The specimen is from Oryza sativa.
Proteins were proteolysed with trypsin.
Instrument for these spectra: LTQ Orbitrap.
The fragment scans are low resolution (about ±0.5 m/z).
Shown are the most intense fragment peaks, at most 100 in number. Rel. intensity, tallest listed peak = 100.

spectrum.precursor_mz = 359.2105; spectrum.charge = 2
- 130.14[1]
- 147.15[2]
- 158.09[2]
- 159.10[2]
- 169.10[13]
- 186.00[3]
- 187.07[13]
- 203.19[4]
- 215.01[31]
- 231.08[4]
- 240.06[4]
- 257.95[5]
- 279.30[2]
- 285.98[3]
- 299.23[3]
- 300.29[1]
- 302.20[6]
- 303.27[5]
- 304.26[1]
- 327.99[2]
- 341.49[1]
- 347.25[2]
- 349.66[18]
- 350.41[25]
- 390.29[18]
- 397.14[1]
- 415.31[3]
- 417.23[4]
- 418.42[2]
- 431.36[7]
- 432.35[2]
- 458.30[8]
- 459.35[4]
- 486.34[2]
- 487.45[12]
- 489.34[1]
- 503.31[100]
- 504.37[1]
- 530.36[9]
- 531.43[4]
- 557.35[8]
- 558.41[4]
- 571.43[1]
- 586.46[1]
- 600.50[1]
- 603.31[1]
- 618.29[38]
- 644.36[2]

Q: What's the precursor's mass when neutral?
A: 716.406 Da = 2 × (m/z − 1.00728).

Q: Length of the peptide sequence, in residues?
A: Peptide length = 7 residues.

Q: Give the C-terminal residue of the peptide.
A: Lysine, i.e. K.

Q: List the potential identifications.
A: VDISGVK
Reliability: high, 95%

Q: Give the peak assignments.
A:
147.15 y1 +K
390.29 y4 +SGV
503.31 y5 +I
618.29 y6 +D
215.01 b2 +VD
327.99 b3 +I
415.31 b4 +S
187.07 a2
350.41 p-H2O++
504.37 y5 isotope

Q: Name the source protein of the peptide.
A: 60S ribosomal protein L6 (Os02g0591700, Q69L78), residues 132 to 138; number of other genes with the same peptide: 1.

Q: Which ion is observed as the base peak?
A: That's y5 at m/z 503.31, in other words the last 5 residues (ISGVK), charge 1+.

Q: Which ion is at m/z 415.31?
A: m/z 415.31 is b4: the first 4 residues (VDIS), charge 1+.